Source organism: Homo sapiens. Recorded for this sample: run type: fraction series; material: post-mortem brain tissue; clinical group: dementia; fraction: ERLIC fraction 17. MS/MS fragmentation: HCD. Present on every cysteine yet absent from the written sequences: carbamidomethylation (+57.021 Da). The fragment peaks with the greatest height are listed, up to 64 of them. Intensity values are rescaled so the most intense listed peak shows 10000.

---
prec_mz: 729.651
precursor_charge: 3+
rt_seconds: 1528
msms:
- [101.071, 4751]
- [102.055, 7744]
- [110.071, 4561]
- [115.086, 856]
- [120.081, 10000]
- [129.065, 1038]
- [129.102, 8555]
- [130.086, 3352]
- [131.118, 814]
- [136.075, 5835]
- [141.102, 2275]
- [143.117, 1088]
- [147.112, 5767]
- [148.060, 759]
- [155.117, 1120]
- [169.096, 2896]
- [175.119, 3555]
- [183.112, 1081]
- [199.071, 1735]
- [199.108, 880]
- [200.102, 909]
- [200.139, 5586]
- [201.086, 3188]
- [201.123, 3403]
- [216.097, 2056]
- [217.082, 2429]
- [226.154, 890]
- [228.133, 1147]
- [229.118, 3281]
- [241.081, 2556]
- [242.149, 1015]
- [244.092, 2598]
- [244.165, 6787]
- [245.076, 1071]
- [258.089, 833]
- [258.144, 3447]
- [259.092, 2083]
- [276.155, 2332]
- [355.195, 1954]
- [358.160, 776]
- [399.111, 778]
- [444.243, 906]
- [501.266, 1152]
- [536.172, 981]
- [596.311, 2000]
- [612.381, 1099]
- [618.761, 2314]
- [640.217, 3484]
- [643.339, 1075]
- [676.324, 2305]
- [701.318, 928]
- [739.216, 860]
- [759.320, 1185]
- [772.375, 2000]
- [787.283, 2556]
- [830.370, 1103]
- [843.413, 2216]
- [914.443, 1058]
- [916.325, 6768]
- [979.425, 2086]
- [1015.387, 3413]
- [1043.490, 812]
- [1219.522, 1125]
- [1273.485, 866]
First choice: HDEEEFEVEEAAEAQAEPK
Posterior probability: 0.99
Modifications: none; Chemical formula: C92H135N23O39; Calculated monoisotopic mass: 2185.9288 Da; Share of listed intensity explained: 51%; Backbone bonds with an ion: 12 of 18; From protein: Microtubule-associated protein 2 (MAP2, P11137); Protein positions: 1326-1344; Order not shown by the fragments: H1-E5, A14-Q15, A16-E17
Peak labels:
101.071,imm Q
102.055,imm E
110.071,imm H
120.081,imm F
129.102,y1-H2O
130.086,y1-NH3
147.112,y1
226.154,y2-H2O
244.165,y2
355.195,y3-H2O
358.160,int(EVE)
444.243,y4
640.217,b5
643.339,y6
772.375,y7
787.283,b6
830.370,y15-NH3(2+)
843.413,y8
914.443,y9
916.325,b7
1015.387,b8
1043.490,y10
1273.485,b10